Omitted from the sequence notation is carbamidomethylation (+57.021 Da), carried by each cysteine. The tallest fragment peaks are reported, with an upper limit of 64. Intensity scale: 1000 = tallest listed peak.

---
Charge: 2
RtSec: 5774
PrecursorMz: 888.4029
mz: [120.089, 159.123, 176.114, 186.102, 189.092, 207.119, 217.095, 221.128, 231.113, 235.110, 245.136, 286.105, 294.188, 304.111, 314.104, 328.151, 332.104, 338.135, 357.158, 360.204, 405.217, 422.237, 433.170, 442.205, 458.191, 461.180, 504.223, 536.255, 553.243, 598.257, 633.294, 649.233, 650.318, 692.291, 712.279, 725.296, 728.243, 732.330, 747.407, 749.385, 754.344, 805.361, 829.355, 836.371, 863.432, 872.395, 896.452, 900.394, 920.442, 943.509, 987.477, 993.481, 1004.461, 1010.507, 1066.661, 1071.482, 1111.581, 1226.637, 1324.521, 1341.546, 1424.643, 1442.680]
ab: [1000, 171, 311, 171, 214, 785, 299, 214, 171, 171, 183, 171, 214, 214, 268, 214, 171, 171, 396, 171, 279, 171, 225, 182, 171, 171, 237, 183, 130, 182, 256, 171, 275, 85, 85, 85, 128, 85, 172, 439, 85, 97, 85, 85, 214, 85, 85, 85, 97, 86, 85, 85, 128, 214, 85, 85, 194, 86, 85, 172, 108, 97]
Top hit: VSFTDDTFNVNNQFK (99%)
Modifications: none
Elemental formula: C79H114N20O27
Monoisotopic mass: 1774.8162 Da
Share of listed intensity explained: 27%
Bond coverage: 8 of 14
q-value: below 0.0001
Observed mass: 1774.791 Da
Ions assigned:
294.188,y2+
332.104,int. TDD
405.217,y3-NH3+
422.237,y3+
442.205,int. NVNN
504.223,int. NNQF
633.294,y5-NH3+
650.318,y5+
749.385,y6+
863.432,y7+
993.481,y8-NH3+
1010.507,y8+
1111.581,y9+
1424.643,y12-H2O+
1442.680,y12+

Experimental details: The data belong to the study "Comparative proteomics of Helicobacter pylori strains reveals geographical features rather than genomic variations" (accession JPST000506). Sample conditions: organism: Helicobacter pylori. Digest: trypsin.